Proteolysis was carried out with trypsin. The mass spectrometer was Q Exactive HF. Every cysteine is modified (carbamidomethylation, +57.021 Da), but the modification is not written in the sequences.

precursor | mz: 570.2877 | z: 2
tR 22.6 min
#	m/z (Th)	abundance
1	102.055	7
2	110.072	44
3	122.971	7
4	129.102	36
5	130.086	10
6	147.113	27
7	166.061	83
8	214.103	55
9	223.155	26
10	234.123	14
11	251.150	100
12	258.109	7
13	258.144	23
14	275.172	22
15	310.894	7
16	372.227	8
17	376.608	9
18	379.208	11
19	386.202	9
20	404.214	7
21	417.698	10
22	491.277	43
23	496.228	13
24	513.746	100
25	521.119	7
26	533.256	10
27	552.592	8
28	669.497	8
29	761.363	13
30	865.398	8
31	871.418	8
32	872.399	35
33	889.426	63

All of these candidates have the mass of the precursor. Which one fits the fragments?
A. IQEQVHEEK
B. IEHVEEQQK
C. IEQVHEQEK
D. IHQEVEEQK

Choice D (IHQEVEEQK). Matched b and y fragment ions: 2 for A, 4 for B, 4 for C and 10 for D.

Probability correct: 99%
Interpreted peaks: {"y1 +K": 147.113, "y2 +Q": 275.172, "y3 +E": 404.214, "y4 +E": 533.256, "y6 +EV": 761.363, "y7 +Q": 889.426, "y8(2+) +H": 513.746, "b2 +IH": 251.150, "b3 +Q": 379.208, "b7": 865.398, "y1-18": 129.102, "y1-17": 130.086, "y2-17": 258.144, "y3-18": 386.202, "y7-18": 871.418, "y7-17": 872.399, "a2": 223.155, "QE internal": 258.109, "immonium E": 102.055, "immonium H": 110.072}